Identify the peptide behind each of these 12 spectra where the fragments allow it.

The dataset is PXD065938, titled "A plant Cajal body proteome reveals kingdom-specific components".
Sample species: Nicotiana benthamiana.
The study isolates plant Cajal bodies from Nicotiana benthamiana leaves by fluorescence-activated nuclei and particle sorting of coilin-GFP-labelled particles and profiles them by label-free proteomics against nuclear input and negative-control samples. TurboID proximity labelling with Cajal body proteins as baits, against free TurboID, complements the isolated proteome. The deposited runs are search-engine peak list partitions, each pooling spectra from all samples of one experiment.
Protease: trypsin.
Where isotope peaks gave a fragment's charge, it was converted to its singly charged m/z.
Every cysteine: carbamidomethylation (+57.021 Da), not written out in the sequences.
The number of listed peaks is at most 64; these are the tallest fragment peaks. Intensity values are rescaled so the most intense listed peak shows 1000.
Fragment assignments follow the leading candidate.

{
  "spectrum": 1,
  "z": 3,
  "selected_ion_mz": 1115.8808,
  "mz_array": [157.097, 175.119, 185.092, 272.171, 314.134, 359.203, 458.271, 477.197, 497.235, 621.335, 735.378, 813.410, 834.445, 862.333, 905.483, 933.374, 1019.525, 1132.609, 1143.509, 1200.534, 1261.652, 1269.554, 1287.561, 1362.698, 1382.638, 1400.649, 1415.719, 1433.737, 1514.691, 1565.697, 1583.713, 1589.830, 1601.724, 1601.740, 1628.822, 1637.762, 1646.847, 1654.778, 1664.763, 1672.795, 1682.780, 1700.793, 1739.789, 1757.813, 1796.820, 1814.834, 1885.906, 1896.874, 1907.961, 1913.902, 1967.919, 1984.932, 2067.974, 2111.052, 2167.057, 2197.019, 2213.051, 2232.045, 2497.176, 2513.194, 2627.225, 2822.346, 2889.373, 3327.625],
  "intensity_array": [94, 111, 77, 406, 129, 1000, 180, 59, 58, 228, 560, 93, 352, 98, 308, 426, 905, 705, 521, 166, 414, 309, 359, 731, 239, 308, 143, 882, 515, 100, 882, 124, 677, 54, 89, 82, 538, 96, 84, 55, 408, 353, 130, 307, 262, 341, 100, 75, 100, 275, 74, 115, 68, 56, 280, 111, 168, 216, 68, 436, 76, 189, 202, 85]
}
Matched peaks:
m/z 175.119: y_1
m/z 1019.525: y_9
m/z 1132.609: y_10
m/z 1637.762: y_30^2+
m/z 1601.740: b_15
m/z 2513.194: b_23
m/z 1583.713: b_15-18
m/z 2197.019: b_21-17
First choice: AGLVDEAVEFVENMPIEPDASIWGSVLAACR, 25% or QTGHYISWCPGLGRGTPAQPSGFTAASSPSLR selected as M+1, 5%
The evidence is split between these peptides.

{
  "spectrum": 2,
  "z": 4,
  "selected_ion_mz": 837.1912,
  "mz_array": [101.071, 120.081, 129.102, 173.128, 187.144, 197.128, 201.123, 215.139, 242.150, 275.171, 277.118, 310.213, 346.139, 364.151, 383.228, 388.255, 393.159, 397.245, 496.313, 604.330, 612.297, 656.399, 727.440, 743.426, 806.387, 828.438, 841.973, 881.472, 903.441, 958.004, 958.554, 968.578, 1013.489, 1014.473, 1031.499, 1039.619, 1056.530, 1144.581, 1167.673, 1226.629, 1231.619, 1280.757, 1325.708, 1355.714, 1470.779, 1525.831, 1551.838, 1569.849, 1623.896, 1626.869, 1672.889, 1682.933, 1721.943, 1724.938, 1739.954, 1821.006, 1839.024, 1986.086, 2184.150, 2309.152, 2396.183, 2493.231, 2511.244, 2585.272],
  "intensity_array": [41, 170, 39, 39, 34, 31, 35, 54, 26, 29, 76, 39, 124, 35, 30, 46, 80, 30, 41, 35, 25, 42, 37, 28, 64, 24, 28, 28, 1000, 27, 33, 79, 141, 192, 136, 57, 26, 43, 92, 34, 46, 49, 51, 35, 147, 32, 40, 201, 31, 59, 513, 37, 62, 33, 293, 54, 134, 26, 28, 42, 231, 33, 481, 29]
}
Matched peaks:
m/z 275.171: y_3
m/z 388.255: y_4
m/z 604.330: y_6
m/z 806.387: y_8
m/z 903.441: y_9
m/z 1031.499: y_10
m/z 1144.581: y_11
m/z 1231.619: y_12
m/z 215.139: b_2
m/z 743.426: b_7
m/z 958.554: b_9
m/z 1470.779: b_14
m/z 1569.849: b_15
m/z 1682.933: b_16
m/z 841.973: b_16^2+
m/z 1739.954: b_17
m/z 1839.024: b_18
m/z 1986.086: b_19
m/z 129.102: y_1-18
m/z 201.123: y_2-17
m/z 1013.489: y_10-18
m/z 1014.473: y_10-17
m/z 197.128: b_2-18
m/z 310.213: b_3-18
m/z 397.245: b_4-18
m/z 496.313: b_5-18
m/z 1551.838: b_15-18
m/z 1721.943: b_17-18
m/z 1821.006: b_18-18
m/z 2184.150: b_21-18
m/z 187.144: a_2
m/z 242.150: int. IQ
m/z 277.118: int. FE
m/z 346.139: int. FES-18
m/z 364.151: int. FES
m/z 612.297: int. PQTGEV
m/z 101.071: Imm-Q
m/z 120.081: Imm-F
First choice: ITLSVTQSKPQTGEVIGVFESIQPSDTDLGAK, 99%

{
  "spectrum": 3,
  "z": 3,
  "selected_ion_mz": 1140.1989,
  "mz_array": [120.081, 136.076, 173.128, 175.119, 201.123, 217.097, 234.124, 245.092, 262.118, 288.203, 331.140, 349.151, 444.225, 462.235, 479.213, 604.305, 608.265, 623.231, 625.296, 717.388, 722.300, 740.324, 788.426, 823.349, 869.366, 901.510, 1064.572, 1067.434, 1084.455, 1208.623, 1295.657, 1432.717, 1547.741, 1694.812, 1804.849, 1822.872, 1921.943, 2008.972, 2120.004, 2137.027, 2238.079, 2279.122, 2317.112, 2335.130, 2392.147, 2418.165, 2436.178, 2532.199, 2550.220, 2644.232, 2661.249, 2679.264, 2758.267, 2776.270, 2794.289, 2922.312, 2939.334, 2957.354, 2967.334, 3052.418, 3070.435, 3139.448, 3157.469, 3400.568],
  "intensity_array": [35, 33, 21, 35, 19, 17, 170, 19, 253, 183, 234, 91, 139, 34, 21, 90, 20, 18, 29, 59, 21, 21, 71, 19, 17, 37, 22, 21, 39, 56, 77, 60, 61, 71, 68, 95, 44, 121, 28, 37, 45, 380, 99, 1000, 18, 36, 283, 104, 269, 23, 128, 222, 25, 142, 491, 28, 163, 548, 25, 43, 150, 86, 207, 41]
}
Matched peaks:
m/z 175.119: y_1
m/z 288.203: y_2
m/z 604.305: y_6
m/z 717.388: y_7
m/z 788.426: y_8
m/z 901.510: y_9
m/z 1064.572: y_10
m/z 1208.623: y_12
m/z 1295.657: y_13
m/z 1432.717: y_14
m/z 1547.741: y_15
m/z 1694.812: y_16
m/z 1822.872: y_17
m/z 1921.943: y_18
m/z 2008.972: y_19
m/z 2137.027: y_20
m/z 2238.079: y_21
m/z 2335.130: y_22
m/z 2436.178: y_23
m/z 2550.220: y_24
m/z 2679.264: y_25
m/z 2794.289: y_26
m/z 2957.354: y_27
m/z 3070.435: y_28
m/z 3157.469: y_29
m/z 262.118: b_2
m/z 349.151: b_3
m/z 462.235: b_4
m/z 625.296: b_5
m/z 740.324: b_6
m/z 869.366: b_7
m/z 1084.455: b_9
m/z 1804.849: y_17-18
m/z 2120.004: y_20-17
m/z 2317.112: y_22-18
m/z 2418.165: y_23-18
m/z 2532.199: y_24-18
m/z 2661.249: y_25-18
m/z 2776.270: y_26-18
m/z 2939.334: y_27-18
m/z 3052.418: y_28-18
m/z 3139.448: y_29-18
m/z 245.092: b_2-17
m/z 331.140: b_3-18
m/z 444.225: b_4-18
m/z 1067.434: b_9-17
m/z 234.124: a_2
m/z 173.128: int. SL-28
m/z 201.123: int. SL
m/z 479.213: int. SLYD
m/z 120.081: Imm-F
m/z 136.076: Imm-Y
First choice: NFSLYDENTPTQSVQFDHSGSYLALGGSDIR, 99%

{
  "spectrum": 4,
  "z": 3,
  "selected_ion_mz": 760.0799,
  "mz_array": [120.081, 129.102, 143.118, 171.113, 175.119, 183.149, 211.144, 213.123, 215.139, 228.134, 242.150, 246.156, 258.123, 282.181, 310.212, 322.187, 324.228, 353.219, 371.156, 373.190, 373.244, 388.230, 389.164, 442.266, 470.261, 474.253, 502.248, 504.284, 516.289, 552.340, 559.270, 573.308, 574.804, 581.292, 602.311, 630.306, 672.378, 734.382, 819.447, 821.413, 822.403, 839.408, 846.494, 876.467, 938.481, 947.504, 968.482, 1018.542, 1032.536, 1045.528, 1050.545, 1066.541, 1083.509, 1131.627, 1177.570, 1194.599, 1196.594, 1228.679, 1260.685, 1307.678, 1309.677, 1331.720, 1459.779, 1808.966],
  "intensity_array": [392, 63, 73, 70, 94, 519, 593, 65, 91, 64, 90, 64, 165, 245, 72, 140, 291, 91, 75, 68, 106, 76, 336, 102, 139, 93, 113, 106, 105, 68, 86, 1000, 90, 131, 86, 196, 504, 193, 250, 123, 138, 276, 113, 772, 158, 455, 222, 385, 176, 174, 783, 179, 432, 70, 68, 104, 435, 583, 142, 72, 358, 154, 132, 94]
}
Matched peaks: -
First choice: unassigned

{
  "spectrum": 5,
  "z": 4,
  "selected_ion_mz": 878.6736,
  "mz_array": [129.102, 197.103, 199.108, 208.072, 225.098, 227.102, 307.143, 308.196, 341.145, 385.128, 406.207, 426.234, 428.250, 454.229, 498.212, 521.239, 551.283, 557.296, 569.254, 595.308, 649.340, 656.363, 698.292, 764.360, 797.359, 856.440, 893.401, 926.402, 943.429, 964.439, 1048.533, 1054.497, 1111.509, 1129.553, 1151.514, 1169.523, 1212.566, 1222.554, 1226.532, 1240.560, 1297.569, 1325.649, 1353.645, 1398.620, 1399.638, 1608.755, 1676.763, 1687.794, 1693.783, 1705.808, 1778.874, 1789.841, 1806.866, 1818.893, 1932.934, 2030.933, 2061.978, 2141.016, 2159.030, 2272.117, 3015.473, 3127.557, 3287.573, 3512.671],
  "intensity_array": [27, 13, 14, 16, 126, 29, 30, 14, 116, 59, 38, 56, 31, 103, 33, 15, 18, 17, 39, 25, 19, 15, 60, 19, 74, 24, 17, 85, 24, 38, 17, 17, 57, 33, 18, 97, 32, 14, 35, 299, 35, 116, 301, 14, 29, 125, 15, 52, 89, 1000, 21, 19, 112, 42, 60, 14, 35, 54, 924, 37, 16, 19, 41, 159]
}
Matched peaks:
m/z 307.143: y_2
m/z 406.207: y_3
m/z 521.239: y_4
m/z 764.360: y_6
m/z 893.401: y_7
m/z 964.439: y_8
m/z 1111.509: y_9
m/z 1226.532: y_10
m/z 1297.569: y_11
m/z 1398.620: y_12
m/z 1608.755: y_14
m/z 1705.808: y_15
m/z 1818.893: y_16
m/z 1932.934: y_17
m/z 2061.978: y_18
m/z 2159.030: y_19
m/z 2272.117: y_20
m/z 3127.557: y_28
m/z 3287.573: y_29
m/z 225.098: b_2
m/z 385.128: b_3
m/z 498.212: b_4
m/z 569.254: b_5
m/z 698.292: b_6
m/z 797.359: b_7
m/z 926.402: b_8
m/z 1054.497: b_9
m/z 1169.523: b_10
m/z 1240.560: b_11
m/z 1353.645: b_12
m/z 1693.783: b_15
m/z 1806.866: b_16
m/z 129.102: y_1-18
m/z 1687.794: y_15-18
m/z 2141.016: y_19-18
m/z 1151.514: b_10-18
m/z 1222.554: b_11-18
m/z 1676.763: b_15-17
m/z 1789.841: b_16-17
m/z 1048.533: b_19-18^2+
m/z 197.103: a_2
m/z 1212.566: a_11
m/z 1325.649: a_12
m/z 1778.874: a_16
m/z 199.108: int. PE-28
m/z 227.102: int. PE
m/z 308.196: int. LPP
m/z 341.145: int. PEN
m/z 428.250: int. KDAI
m/z 454.229: int. IPEN
m/z 551.283: int. PENLP
m/z 595.308: int. PPLTAD
First choice: SHCIAEVEKDAIPENLPPLTADFAEDKDVCK, 99%

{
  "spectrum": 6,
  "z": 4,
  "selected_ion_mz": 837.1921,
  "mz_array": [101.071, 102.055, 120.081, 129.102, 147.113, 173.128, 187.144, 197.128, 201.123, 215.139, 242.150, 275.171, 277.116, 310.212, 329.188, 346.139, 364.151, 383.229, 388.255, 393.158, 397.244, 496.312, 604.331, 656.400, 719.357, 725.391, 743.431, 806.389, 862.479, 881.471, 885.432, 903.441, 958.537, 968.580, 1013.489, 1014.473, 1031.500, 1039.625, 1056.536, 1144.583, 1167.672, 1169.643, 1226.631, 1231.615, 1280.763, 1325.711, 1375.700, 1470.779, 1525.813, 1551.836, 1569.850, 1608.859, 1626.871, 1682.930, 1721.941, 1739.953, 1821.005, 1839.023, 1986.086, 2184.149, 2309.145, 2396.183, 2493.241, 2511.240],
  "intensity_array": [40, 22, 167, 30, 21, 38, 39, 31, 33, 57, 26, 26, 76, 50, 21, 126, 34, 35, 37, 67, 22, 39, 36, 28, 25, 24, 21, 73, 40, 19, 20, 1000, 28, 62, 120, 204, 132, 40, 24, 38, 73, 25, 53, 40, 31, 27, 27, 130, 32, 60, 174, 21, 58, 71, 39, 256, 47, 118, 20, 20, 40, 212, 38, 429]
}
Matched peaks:
m/z 147.113: y_1
m/z 275.171: y_3
m/z 388.255: y_4
m/z 604.331: y_6
m/z 719.357: y_7
m/z 806.389: y_8
m/z 903.441: y_9
m/z 1031.500: y_10
m/z 1144.583: y_11
m/z 1231.615: y_12
m/z 215.139: b_2
m/z 743.431: b_7
m/z 1470.779: b_14
m/z 1569.850: b_15
m/z 1682.930: b_16
m/z 1739.953: b_17
m/z 1839.023: b_18
m/z 1986.086: b_19
m/z 129.102: y_1-18
m/z 201.123: y_2-17
m/z 885.432: y_9-18
m/z 1013.489: y_10-18
m/z 1014.473: y_10-17
m/z 197.128: b_2-18
m/z 310.212: b_3-18
m/z 397.244: b_4-18
m/z 496.312: b_5-18
m/z 1551.836: b_15-18
m/z 1721.941: b_17-18
m/z 1821.005: b_18-18
m/z 2184.149: b_21-18
m/z 187.144: a_2
m/z 242.150: int. IQ
m/z 277.116: int. FE
m/z 346.139: int. FES-18
m/z 364.151: int. FES
m/z 101.071: Imm-Q
m/z 102.055: Imm-E
m/z 120.081: Imm-F
First choice: ITLSVTQSKPQTGEVIGVFESIQPSDTDLGAK, 99%

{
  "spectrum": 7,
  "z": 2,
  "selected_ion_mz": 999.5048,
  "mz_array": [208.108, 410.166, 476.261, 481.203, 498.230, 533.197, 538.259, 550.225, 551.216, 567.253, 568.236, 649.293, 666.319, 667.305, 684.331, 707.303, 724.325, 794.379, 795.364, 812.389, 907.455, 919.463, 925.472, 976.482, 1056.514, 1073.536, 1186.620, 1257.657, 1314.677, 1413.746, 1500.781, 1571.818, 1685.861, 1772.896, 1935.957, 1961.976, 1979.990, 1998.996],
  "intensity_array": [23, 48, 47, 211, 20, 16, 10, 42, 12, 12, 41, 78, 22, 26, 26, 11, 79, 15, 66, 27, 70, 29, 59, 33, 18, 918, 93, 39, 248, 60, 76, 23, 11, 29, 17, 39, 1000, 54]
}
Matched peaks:
m/z 476.261: y_4
m/z 919.463: y_9
m/z 976.482: y_10
m/z 1073.536: y_11
m/z 1186.620: y_12
m/z 1257.657: y_13
m/z 1314.677: y_14
m/z 1413.746: y_15
m/z 1500.781: y_16
m/z 1571.818: y_17
m/z 1685.861: y_18
m/z 1772.896: y_19
m/z 498.230: b_5
m/z 684.331: b_7
m/z 812.389: b_9
m/z 925.472: b_10
m/z 1056.514: y_11-17
m/z 208.108: b_2-18
m/z 410.166: b_4-17
m/z 481.203: b_5-17
m/z 567.253: b_6-18
m/z 568.236: b_6-17
m/z 666.319: b_7-18
m/z 667.305: b_7-17
m/z 724.325: b_8-17
m/z 794.379: b_9-18
m/z 795.364: b_9-17
m/z 907.455: b_10-18
First choice: QPSNASVGAIPGPGSTTPFGR, 99%

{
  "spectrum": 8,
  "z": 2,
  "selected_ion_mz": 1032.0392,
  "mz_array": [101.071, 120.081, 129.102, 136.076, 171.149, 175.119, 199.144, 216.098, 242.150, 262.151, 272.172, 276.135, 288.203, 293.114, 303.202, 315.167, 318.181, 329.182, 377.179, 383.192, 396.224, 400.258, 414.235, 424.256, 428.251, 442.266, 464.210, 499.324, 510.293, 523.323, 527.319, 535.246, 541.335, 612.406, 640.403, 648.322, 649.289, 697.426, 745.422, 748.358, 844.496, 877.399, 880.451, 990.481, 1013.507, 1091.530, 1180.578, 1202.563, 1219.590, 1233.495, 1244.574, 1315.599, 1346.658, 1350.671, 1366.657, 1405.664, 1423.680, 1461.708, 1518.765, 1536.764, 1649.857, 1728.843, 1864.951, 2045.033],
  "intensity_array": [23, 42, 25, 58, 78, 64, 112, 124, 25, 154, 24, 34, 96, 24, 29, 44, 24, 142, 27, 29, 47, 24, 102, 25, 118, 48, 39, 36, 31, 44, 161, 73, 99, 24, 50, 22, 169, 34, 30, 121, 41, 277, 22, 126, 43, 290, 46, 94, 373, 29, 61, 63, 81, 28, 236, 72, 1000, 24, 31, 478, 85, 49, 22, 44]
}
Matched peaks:
m/z 175.119: y_1
m/z 262.151: y_2
m/z 377.179: y_3
m/z 464.210: y_4
m/z 535.246: y_5
m/z 649.289: y_6
m/z 748.358: y_7
m/z 877.399: y_8
m/z 990.481: y_9
m/z 1091.530: y_10
m/z 1219.590: y_11
m/z 1366.657: y_12
m/z 1423.680: y_13
m/z 1536.764: y_14
m/z 1649.857: y_15
m/z 1864.951: y_17
m/z 199.144: b_2
m/z 414.235: b_4
m/z 527.319: b_5
m/z 640.403: b_6
m/z 697.426: b_7
m/z 844.496: b_8
m/z 1202.563: y_11-17
m/z 1405.664: y_13-18
m/z 1518.765: y_14-18
m/z 880.451: y_16-18^2+
m/z 396.224: b_4-18
m/z 510.293: b_5-17
m/z 171.149: a_2
m/z 499.324: a_5
m/z 612.406: a_6
m/z 216.098: int. SQ
m/z 242.150: int. QL
m/z 276.135: int. FQ
m/z 315.167: int. VSQ
m/z 318.181: int. LGF
m/z 329.182: int. SQL
m/z 428.251: int. VSQL
m/z 442.266: int. SQLL
m/z 101.071: Imm-Q
m/z 120.081: Imm-F
First choice: VVSQLLGFQTIEVNASDSR, 99%

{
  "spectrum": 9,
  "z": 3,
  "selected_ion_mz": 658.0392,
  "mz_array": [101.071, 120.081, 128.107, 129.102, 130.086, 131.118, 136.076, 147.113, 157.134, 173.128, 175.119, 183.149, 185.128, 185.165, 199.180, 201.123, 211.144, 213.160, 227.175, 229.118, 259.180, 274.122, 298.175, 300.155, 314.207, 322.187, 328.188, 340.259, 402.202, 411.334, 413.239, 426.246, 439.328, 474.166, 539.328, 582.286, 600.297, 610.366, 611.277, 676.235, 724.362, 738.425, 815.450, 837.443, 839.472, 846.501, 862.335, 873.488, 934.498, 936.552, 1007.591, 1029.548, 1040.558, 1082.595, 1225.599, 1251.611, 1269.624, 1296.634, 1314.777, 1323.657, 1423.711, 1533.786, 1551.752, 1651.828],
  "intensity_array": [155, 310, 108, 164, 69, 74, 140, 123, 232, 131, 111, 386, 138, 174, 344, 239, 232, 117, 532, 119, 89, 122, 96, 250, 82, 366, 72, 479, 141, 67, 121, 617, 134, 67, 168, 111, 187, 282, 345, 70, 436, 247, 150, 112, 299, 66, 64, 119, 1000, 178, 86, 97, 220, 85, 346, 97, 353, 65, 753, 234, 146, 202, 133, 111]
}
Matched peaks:
m/z 175.119: y_1
m/z 322.187: y_2
m/z 611.277: y_5
m/z 724.362: y_6
m/z 837.443: y_7
m/z 934.498: y_8
m/z 1323.657: y_12
m/z 1533.786: y_14
m/z 227.175: b_2
m/z 340.259: b_3
m/z 439.328: b_4
m/z 199.180: a_2
m/z 411.334: a_4
m/z 298.175: int. PIS
m/z 314.207: int. LLS
m/z 600.297: int. PISSSQ
m/z 101.071: Imm-Q
m/z 120.081: Imm-F
First choice: LILVPISSSQPLLSSDFR, 99%

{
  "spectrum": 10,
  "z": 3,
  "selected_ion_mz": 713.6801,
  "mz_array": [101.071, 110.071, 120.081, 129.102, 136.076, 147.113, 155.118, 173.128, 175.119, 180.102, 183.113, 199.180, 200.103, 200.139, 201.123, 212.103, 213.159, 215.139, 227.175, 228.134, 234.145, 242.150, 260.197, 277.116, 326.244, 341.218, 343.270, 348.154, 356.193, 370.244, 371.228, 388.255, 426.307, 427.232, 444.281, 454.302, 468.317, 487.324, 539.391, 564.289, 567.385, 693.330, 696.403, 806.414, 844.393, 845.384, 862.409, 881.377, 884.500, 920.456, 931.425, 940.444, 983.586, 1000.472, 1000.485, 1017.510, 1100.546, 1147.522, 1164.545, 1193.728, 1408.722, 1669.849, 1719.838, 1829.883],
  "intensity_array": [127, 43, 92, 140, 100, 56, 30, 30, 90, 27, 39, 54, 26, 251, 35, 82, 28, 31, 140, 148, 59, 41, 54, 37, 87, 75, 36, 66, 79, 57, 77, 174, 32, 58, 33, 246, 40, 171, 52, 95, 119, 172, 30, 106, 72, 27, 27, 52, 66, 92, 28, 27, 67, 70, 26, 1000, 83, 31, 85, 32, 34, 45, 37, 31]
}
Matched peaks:
m/z 175.119: y_1
m/z 564.289: y_4
m/z 693.330: y_5
m/z 806.414: y_6
m/z 920.456: y_7
m/z 1017.510: y_8
m/z 1164.545: y_9
m/z 228.134: b_2
m/z 356.193: b_3
m/z 427.232: b_4
m/z 862.409: b_8
m/z 1000.485: y_8-17
m/z 1100.546: y_9-64
m/z 1147.522: y_9-17
m/z 1719.838: y_15-64
m/z 844.393: b_8-18
m/z 845.384: b_8-17
m/z 200.139: a_2
m/z 200.103: int. QA
m/z 212.103: int. PN
m/z 215.139: int. TL
m/z 242.150: int. LQ
m/z 101.071: Imm-Q
m/z 120.081: Imm-F
m/z 136.076: Imm-Y
First choice: NLQAYNGTLM[Oxidation]PNIEQNFR, 99%

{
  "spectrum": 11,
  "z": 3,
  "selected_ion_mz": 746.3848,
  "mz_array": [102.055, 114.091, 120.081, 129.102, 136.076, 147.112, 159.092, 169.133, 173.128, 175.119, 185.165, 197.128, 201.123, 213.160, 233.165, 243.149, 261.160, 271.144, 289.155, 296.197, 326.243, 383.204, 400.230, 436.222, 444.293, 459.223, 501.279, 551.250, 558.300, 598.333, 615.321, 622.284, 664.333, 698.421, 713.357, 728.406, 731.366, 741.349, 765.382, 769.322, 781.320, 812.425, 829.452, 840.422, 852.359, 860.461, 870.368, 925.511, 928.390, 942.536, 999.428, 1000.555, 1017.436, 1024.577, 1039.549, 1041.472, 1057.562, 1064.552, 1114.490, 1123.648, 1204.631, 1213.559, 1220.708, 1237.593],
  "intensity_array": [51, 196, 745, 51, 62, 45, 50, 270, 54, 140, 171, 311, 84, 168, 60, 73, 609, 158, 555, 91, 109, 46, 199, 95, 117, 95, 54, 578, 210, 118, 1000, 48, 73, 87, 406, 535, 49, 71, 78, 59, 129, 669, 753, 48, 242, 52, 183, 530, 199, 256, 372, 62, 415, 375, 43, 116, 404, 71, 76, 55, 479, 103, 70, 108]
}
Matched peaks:
m/z 147.112: y_1
m/z 781.320: y_7
m/z 928.390: y_8
m/z 1041.472: y_9
m/z 1237.593: y_11
m/z 713.357: y_19^3+
m/z 213.160: b_2
m/z 326.243: b_3
m/z 1000.555: b_9
m/z 129.102: y_1-18
m/z 185.165: a_2
m/z 102.055: Imm-E
m/z 120.081: Imm-F
First choice: VLLMPVAEFPVIFSEDESSK, 90%

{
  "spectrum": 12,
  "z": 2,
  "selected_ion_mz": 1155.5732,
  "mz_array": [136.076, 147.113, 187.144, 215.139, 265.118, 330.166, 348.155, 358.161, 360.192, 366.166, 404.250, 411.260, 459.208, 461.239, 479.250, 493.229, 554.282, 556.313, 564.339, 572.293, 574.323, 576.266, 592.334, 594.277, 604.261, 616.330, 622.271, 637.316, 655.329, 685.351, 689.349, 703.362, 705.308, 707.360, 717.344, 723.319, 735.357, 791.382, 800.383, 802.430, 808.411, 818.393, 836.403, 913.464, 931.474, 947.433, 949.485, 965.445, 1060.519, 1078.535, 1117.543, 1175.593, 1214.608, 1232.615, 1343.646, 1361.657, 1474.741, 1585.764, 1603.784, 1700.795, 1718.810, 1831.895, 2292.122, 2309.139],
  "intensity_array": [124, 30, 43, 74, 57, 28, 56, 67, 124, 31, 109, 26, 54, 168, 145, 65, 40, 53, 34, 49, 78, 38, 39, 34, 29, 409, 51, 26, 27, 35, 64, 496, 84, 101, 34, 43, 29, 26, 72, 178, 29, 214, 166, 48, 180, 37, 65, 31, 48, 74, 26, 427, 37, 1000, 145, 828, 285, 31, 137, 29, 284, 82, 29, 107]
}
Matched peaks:
m/z 147.113: y_1
m/z 404.250: y_4
m/z 616.330: y_6
m/z 703.362: y_7
m/z 802.430: y_8
m/z 931.474: y_9
m/z 1175.593: y_11
m/z 1361.657: y_13
m/z 1474.741: y_14
m/z 1603.784: y_15
m/z 1718.810: y_16
m/z 1831.895: y_17
m/z 215.139: b_2
m/z 479.250: b_4
m/z 592.334: b_5
m/z 707.360: b_6
m/z 836.403: b_7
m/z 949.485: b_8
m/z 1078.535: b_9
m/z 1232.615: b_11
m/z 685.351: y_7-18
m/z 913.464: y_9-18
m/z 1343.646: y_13-18
m/z 1585.764: y_15-18
m/z 1700.795: y_16-18
m/z 360.192: b_3-18
m/z 461.239: b_4-18
m/z 574.323: b_5-18
m/z 689.349: b_6-18
m/z 818.393: b_7-18
m/z 1060.519: b_9-18
m/z 1117.543: b_10-18
m/z 187.144: a_2
m/z 564.339: a_5
m/z 808.411: a_7
m/z 265.118: int. TY
m/z 330.166: int. TLD
m/z 348.155: int. TYT-18
m/z 358.161: int. LDE
m/z 366.166: int. TYT
m/z 459.208: int. TLDE
m/z 493.229: int. YTLD
m/z 136.076: Imm-Y
First choice: LTYTLDEIEGPFEVSPDGTVK, 99%